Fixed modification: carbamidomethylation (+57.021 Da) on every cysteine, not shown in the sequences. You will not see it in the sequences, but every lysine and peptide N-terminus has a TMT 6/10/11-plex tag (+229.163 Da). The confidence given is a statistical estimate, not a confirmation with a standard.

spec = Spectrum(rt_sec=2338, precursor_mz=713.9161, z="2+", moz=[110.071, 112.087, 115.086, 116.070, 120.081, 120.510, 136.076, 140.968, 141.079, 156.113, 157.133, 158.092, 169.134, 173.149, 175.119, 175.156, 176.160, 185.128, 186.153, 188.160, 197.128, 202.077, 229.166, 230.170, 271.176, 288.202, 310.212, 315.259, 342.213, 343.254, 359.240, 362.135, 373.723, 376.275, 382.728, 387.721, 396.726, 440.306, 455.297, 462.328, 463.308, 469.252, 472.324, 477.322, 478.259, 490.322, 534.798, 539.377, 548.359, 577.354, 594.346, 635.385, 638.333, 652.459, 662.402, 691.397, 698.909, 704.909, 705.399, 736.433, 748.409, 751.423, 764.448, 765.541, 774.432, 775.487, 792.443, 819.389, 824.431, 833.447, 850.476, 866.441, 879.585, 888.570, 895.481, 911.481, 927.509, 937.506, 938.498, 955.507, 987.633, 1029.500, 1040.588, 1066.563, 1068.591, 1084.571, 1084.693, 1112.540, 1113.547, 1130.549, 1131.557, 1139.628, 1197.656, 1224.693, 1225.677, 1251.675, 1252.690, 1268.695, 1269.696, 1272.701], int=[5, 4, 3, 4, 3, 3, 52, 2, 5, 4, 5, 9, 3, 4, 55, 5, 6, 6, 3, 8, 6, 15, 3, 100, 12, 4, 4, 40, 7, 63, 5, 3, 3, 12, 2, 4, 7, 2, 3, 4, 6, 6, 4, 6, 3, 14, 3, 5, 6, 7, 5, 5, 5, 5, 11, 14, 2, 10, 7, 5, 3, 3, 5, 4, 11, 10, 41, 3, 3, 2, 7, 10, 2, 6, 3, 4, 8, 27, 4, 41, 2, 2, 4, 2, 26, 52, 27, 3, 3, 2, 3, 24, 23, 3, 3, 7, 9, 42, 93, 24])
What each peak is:
ion	m/z
imm(R-NH3)	112.087
imm(F)	120.081
imm(Y)	136.076
internal LA-CO	157.133
y1-NH3	158.092
y1	175.119
internal LA	185.128
tag ion	230.170
y2-NH3	271.176
y2	288.202
a1	315.259
y3-NH3	342.213
b1	343.254
y3	359.240
y4-NH3	455.297
a2	462.328
y4	472.324
b2	490.322
b3	577.354
y5	635.385
b4	691.397
p-H2O++	704.909
p-NH3++	705.399
y6	736.433
a5	764.448
b5-H2O	774.432
b5	792.443
y7-NH3	833.447
y7	850.476
a6	927.509
y8	937.506
b6	955.507
y9-H2O	1066.563
b7	1068.591
y9	1084.571
b8	1139.628
Peptide call: LFSNTYLALR
Reliability: 99%
Close rivals: none
Explained intensity: 59% | Bond coverage: 9 of 9 | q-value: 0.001 | Protein match: UDP-glucose 6-dehydrogenase (EU348_16745, A0A411DQY8) | Stretches of unproven order: none

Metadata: Material from Chryseobacterium sp. P567 was analysed. Conditions of this sample: strain: WX1; material: cells; time: 24 h; medium: doxycycline degradation medium. enzyme=trypsin. Data were collected with HCD fragmentation on Orbitrap Exploris 480.